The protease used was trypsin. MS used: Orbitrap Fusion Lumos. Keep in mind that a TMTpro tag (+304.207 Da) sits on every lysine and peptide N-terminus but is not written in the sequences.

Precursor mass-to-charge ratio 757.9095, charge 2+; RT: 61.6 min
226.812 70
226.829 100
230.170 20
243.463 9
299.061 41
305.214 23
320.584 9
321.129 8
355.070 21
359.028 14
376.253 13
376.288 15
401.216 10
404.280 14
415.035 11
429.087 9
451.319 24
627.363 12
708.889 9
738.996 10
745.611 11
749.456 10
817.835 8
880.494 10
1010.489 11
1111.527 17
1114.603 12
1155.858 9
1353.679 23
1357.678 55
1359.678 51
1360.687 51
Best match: VTIMMPHPER
Est. probability: 90%
Chemical formula: C60[13C]7H112N16[15N]2O17S2 | Theoretical neutral mass: 1513.8070 Da | Precursor error: -1.7 ppm | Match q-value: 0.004 | Precursor neutral mass: 1513.804 Da
Fragment annotation:
* 401.216 = y3
* 1010.489 = y8
* 1111.527 = y9
* 404.280 = b1
* 749.456 = b4
* 880.494 = b5
* 1114.603 = b7
* 376.288 = a1
* 305.214 = tag ion